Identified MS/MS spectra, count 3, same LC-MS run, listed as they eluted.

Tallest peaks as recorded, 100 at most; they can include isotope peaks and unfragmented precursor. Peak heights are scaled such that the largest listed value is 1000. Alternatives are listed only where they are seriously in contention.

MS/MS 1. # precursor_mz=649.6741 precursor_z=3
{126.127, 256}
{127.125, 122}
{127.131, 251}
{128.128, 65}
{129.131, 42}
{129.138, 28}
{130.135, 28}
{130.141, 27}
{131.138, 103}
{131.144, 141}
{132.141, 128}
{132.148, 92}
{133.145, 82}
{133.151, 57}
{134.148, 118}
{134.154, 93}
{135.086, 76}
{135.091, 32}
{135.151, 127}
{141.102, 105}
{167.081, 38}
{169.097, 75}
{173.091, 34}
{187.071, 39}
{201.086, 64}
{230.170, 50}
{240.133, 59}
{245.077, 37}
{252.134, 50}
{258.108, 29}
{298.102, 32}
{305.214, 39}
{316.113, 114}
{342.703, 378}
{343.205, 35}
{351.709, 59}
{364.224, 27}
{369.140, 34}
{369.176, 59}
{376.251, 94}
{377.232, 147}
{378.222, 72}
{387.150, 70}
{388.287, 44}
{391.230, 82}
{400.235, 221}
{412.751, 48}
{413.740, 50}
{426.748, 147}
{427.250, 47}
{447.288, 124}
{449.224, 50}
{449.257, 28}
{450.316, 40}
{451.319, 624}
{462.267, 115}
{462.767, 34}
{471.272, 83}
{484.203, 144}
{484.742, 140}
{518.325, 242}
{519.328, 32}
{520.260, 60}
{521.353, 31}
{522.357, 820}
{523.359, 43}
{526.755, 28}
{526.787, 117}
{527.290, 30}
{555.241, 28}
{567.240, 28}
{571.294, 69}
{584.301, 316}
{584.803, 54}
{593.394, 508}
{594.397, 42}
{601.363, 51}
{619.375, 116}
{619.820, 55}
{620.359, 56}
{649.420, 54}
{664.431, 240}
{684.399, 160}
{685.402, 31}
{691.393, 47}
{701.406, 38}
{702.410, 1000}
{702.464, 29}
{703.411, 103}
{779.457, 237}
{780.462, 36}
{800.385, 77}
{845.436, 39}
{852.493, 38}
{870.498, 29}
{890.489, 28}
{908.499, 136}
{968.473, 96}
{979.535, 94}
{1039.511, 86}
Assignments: y1+ +K(+304.21) (451.319) | y2+ +A (522.357) | y3+ +A (593.394) | y4+ +A (664.431) | y5+ +D (779.457) | y6+ +E (908.499) | y7+ +A (979.535) | b1+ +(+304.21)-A (376.251) | b2+ +A (447.288) | b3+ +A (518.325) | b4+ +T (619.375) | b5+ +T(+79.97) (800.385) | b7+ +PA (968.473) | b8+ +A (1039.511) | y6-H2O+ (890.489) | b4-H2O+ (601.363) | b5-H3PO4+ (702.410) | b7-H3PO4+ (870.498) | int. PA-CO (141.102) | int. PA (169.097) | int. AT (173.091) | int. DA (187.071) | int. AE (201.086) | int. PAA (240.133) | int. ED (245.077) | int. DAA (258.108) | int. AED-H2O (298.102) | int. AED (316.113) | int. PAAE (369.176) | int. AAED (387.150) | int. PAAED (484.203) | int. PAAEDA (555.241) | cleaved tag (305.214) | reporter ion (126.127) | reporter ion (127.125) | reporter ion (127.131) | reporter ion (128.128) | reporter ion (129.131) | reporter ion (129.138) | reporter ion (130.135) | reporter ion (130.141) | reporter ion (131.138) | reporter ion (131.144) | reporter ion (132.141) | reporter ion (132.148) | reporter ion (133.145) | reporter ion (133.151) | reporter ion (134.148) | reporter ion (134.154) | reporter ion (135.151) | b3+ isotope (519.328) | y2+ isotope (523.359) | y3+ isotope (594.397) | b5-H3PO4+ isotope (703.411) | y5+ isotope (780.462)
Interpretation: (+304.21)-AAATT(+79.97)PAAEDAAAK(+304.21) (confidence 0.95)
Elemental formula: C68[13C]14H138N17[15N]4O30P
Error: -0.1 ppm
Share of listed intensity explained: 69%
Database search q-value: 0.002

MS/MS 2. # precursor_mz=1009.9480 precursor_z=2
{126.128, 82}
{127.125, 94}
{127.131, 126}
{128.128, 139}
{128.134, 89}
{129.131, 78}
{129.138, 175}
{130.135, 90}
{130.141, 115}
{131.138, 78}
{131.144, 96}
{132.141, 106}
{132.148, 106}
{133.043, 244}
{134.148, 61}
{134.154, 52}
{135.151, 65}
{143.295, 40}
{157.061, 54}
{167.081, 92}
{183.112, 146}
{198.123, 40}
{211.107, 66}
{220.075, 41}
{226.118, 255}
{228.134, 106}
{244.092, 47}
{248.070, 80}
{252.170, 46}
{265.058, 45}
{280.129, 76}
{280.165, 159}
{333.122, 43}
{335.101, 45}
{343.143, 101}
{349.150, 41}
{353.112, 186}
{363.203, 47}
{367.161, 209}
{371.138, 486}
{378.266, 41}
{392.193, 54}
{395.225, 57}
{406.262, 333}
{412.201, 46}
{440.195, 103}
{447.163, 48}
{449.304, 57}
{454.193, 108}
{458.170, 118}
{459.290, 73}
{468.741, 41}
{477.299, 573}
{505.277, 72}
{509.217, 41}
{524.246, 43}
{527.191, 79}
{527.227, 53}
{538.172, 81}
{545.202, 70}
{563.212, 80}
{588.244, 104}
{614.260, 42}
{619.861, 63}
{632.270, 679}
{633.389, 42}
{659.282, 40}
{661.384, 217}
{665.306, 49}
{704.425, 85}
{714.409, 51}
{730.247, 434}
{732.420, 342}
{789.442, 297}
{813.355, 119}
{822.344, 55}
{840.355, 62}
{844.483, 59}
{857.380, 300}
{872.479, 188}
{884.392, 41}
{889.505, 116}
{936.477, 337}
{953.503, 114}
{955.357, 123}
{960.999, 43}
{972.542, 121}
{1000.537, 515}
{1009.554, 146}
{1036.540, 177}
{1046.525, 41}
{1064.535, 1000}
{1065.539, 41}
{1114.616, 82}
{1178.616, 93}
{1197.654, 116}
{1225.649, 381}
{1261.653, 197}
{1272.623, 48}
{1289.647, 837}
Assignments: y3+ +C(+57.02)SS (353.112) | y6+ +PS(+79.97)L (730.247) | y8+ +PQ (955.357) | b1+ +(+304.21)-T (406.262) | b2+ +A (477.299) | b4+ +PS (661.384) | b5+ +A (732.420) | b6+ +G (789.442) | b7+ +M(+15.99) (936.477) | b8+ +Q (1064.535) | b10+ +PQ (1289.647) | y3-H2O+ (335.101) | y6-H3PO4+ (632.270) | y8-H3PO4+ (857.380) | b2-H2O+ (459.290) | b5-H2O+ (714.409) | b7-CH4SO+ (872.479) | b8-CH4SO+ (1000.537) | b8-H2O+ (1046.525) | b10-CH4SO+ (1225.649) | b10-NH3+ (1272.623) | a1+ (378.266) | a2+ (449.304) | a4+ (633.389) | a5+ (704.425) | a8+ (1036.540) | a10+ (1261.653) | int. QP-CO (198.123) | int. C(+57.02)S-CO (220.075) | int. QP (226.118) | int. C(+57.02)S (248.070) | int. PS(+79.97) (265.058) | int. GM(+15.99)Q (333.122) | int. PS(+79.97)LC(+57.02) (538.172) | int. PSAGM(+15.99)Q (588.244) | immonium C(cam) (133.043) | reporter ion (126.128) | reporter ion (127.125) | reporter ion (127.131) | reporter ion (128.128) | reporter ion (128.134) | reporter ion (129.131) | reporter ion (129.138) | reporter ion (130.135) | reporter ion (130.141) | reporter ion (131.138) | reporter ion (131.144) | reporter ion (132.141) | reporter ion (132.148) | reporter ion (134.148) | reporter ion (134.154) | reporter ion (135.151) | b8+ isotope (1065.539)
Interpretation: (+304.21)-TAPSAGM(+15.99)QPQPS(+79.97)LC(+57.02)SS (confidence 0.98)
Elemental formula: C73[13C]7H133N20[15N]2O32PS2
Error: +0.2 ppm
Share of listed intensity explained: 71%
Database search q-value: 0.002

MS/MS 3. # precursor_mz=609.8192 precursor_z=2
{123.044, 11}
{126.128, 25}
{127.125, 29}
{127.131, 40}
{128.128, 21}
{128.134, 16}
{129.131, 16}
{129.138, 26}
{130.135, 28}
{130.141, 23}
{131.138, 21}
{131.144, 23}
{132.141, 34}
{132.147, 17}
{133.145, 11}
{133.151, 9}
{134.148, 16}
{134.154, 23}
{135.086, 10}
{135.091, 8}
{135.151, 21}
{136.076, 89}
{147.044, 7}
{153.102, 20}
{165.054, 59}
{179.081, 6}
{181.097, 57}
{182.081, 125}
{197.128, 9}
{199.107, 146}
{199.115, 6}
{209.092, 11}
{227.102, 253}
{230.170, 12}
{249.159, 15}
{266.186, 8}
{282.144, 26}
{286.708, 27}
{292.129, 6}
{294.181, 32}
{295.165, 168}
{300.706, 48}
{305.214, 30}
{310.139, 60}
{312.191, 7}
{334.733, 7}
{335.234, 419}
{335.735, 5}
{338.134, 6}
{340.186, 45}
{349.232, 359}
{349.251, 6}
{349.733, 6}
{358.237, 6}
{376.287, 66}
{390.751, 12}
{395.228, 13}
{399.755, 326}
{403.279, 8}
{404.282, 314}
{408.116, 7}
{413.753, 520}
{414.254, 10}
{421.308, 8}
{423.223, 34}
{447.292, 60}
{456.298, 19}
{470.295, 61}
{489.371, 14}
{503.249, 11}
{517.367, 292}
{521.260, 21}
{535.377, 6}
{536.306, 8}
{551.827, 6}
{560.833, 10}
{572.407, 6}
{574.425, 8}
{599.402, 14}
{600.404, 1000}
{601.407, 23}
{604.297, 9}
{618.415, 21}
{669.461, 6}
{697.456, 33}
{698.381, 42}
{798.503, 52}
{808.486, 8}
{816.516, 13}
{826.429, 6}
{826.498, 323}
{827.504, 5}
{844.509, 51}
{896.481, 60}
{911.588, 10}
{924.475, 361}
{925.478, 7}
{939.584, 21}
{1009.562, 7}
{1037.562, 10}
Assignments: y1+ +Y (182.081) | y2+ +L (295.165) | y4+ +PE (521.260) | b1+ +(+304.21)-V (404.282) | b2+ +L (517.367) | b3+ +T(+79.97) (698.381) | b5+ +PE (924.475) | b6+ +L (1037.562) | y4-H2O+ (503.249) | y5-H3PO4+ (604.297) | b3-H3PO4+ (600.404) | b4-H3PO4+ (697.456) | b5-H3PO4+ (826.498) | b6-H3PO4+ (939.584) | a1+ (376.287) | a2+ (489.371) | a5+ (896.481) | a6+ (1009.562) | precursor-H3PO4++ (560.833) | int. PE-CO (199.107) | int. PE-H2O (209.092) | int. PE (227.102) | int. PEL (340.186) | int. T(+79.97)PE (408.116) | immonium Y (136.076) | cleaved tag (305.214) | reporter ion (126.128) | reporter ion (127.125) | reporter ion (127.131) | reporter ion (128.128) | reporter ion (128.134) | reporter ion (129.131) | reporter ion (129.138) | reporter ion (130.135) | reporter ion (130.141) | reporter ion (131.138) | reporter ion (131.144) | reporter ion (132.141) | reporter ion (132.147) | reporter ion (133.145) | reporter ion (133.151) | reporter ion (134.148) | reporter ion (134.154) | reporter ion (135.151) | b3-H3PO4+ isotope (601.407) | b5-H3PO4+ isotope (827.504) | b5+ isotope (925.478)
Interpretation: (+304.21)-VLT(+79.97)PELY (confidence 0.99)
Elemental formula: C48[13C]7H89N8[15N]2O18P
Error: -2.5 ppm
Share of listed intensity explained: 61%
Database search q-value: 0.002

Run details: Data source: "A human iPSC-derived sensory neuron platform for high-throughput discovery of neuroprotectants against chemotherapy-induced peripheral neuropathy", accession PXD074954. The origin of the sample is Homo sapiens. Sample details: run type: fraction series; extract: Fe-NTA phosphopeptide enrichment; fraction: 23. Proteolysis was carried out with trypsin. Acquisition details: instrument Orbitrap Ascend, fragmentation HCD.